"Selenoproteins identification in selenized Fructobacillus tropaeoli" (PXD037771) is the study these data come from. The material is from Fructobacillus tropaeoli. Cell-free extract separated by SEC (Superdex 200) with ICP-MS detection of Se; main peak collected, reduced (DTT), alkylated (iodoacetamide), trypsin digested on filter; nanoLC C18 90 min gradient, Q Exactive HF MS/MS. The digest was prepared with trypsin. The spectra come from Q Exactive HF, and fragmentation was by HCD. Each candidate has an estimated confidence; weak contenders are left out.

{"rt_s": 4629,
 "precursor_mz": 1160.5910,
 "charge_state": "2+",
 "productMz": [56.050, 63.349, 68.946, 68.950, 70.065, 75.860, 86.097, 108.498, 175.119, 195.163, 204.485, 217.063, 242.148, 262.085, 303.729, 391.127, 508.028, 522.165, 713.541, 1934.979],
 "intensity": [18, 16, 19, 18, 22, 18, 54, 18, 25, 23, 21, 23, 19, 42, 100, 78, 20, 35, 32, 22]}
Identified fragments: {"175.119": "y1", "262.085": "b2", "391.127": "b3", "522.165": "b4", "242.148": "internal-LQ", "70.065": "imm. P", "86.097": "imm. L/I"}
Suggested sequence: M[Oxidation]NEMLQNFILPGLEDLAVTR
P(correct): 60%
Precursor neutral mass: 2319.167 Da